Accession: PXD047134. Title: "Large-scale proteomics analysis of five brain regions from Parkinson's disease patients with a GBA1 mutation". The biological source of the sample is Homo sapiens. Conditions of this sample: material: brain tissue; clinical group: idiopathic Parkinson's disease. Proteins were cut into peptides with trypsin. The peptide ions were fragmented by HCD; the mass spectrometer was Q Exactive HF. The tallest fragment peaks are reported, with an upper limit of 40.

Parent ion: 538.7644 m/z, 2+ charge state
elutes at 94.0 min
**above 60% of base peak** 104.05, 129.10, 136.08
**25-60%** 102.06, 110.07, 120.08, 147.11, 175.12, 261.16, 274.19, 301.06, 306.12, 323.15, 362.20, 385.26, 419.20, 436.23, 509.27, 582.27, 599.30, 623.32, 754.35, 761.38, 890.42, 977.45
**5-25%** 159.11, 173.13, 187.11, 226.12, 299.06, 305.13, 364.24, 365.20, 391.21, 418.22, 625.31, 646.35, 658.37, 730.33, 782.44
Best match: VSECSWPIR
Estimated confidence: 0.99
Modified residues: none | Elemental formula: C47H73N13O14S | Precursor mass error: +2.0 ppm | Share of listed intensity explained: 22% | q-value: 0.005 | From protein: Auxilin (DNAJC6, O75061) | Protein positions: 125-133 | Stretches of unproven order: S5-W6, P7-I8
Fragment ions: 102.06 -> Imm-E; 159.11 -> a2; 175.12 -> y1; 187.11 -> b2; 385.26 -> y3; 658.37 -> y5; 761.38 -> y6; 890.42 -> y7; 977.45 -> y8